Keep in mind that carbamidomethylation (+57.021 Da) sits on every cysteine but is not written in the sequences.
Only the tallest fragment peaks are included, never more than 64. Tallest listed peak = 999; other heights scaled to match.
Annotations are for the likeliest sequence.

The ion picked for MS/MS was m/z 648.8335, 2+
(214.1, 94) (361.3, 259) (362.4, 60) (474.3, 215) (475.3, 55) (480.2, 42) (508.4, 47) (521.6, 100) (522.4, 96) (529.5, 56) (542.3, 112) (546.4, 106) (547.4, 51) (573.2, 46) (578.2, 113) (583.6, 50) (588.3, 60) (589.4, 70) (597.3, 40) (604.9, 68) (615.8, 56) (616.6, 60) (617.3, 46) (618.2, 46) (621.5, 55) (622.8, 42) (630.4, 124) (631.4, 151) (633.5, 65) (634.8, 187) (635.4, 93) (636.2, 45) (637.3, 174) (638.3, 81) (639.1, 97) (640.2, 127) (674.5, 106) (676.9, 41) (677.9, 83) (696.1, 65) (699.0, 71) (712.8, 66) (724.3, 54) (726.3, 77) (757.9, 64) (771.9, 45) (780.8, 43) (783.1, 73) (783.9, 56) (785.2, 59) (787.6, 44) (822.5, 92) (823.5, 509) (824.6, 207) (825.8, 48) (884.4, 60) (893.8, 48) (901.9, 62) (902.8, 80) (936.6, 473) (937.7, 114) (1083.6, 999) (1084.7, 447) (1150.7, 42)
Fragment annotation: b2 214.1 | b3 361.3 | b3 iso1 362.4 | b4 474.3 | b4 iso1 475.3 | y8^2 542.3 | y5 637.3 | y5 iso1 638.3 | prec-18^2 640.2 | y6 823.5 | y6 iso1 824.6 | y7 936.6 | y7 iso1 937.7 | y8 1083.6 | y8 iso1 1084.7 | b9 1150.7
Top candidate: NVFIWDFVEK [firm]
PTMs: none; Calculated mass: 1295.6550 Da; Share of listed intensity explained: 54%; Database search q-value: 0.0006; Protein match: DENN domain-containing protein 5B (Dennd5b, A2RSQ0); Position in protein: 1148-1157; Measured neutral mass: 1295.652 Da; Residues whose order the peaks leave open: N1-V2, D6-E9

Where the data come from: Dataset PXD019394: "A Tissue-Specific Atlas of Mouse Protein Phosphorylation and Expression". Biological source: Mus musculus. The peptides come from proteins digested with trypsin. For these measurements the instrument was LTQ Orbitrap and fragmentation was done by CID. Fragment tolerance: 0.5 m/z.